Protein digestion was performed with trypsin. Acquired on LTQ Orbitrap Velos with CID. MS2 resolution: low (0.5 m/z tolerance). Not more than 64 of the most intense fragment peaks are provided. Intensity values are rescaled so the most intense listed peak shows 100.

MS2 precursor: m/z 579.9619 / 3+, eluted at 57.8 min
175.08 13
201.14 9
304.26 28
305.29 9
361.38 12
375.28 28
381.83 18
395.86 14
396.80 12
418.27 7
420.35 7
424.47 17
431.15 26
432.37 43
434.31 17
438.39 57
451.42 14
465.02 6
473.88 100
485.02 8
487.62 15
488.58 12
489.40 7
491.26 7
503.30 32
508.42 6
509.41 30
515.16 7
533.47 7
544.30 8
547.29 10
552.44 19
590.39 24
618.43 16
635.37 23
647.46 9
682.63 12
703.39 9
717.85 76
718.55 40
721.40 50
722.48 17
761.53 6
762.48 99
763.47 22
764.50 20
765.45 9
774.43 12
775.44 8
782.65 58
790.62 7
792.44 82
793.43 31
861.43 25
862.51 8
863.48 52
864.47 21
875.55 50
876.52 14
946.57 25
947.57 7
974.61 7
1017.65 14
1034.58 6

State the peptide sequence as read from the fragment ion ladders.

The neutral mass is 1736.864 Da for the 3+ precursor at m/z 579.9619.

Take water plus a proton (19.018) as the start and read the y series from the C-terminus:
y1 175.08: +156.06 = R
y2 304.26: +129.18 = E
y3 375.28: +71.02 = A
y4 503.30: +128.02 = Q
y(n) 721.40: +218.10 = perhaps A + F, or A + M(+15.99), or M + S (order unknown)
y(n) 792.44: +71.04 = A
y(n) 863.48: +71.04 = A
From the end of the y ladder to the whole peptide (MH+): 874.39 = an open gap

b series, read from the N-terminus, starting from a proton (1.007):
b1 434.31: +433.30 = E with the terminal +304.21
b2 491.26: +56.95 = G
b3 590.39: +99.13 = V
b4 647.46: +57.07 = G
b5 762.48: +115.02 = D
b6 875.55: +113.07 = L/I
b7 946.57: +71.02 = A
b8 1017.65: +71.08 = A

From these steps alone: (itraq8)-EGVGDLAA(218.10 Da)QAER. L = Leu or Ile.

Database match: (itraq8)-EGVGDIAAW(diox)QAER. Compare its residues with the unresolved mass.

The gap of 218.10 is W(diox), calculated 218.069.
Whole peptide: calculated 1736.864 Da, measured 1736.864.

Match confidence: good, 90%
Fragment assignments:
473.88 → b7++
762.48 → b5
792.44 → y6
717.85 → b11++
782.65 → b12++
438.39 → b6++
863.48 → y7
875.55 → b6
721.40 → y5
432.37 → y7++
503.30 → y4
793.43 → y6 iso1
509.41 → b8++
375.28 → y3
304.26 → y2
946.57 → b7
590.39 → b3
763.47 → b5 iso1
864.47 → y7 iso1
434.31 → b1
722.48 → y5 iso1
618.43 → b9++
1017.65 → b8
876.52 → b6 iso1
175.08 → y1
361.38 → y5++
682.63 → b10++
647.46 → b4
703.39 → y5-H2O
947.57 → b7 iso1
491.26 → b2
465.02 → b7-H2O++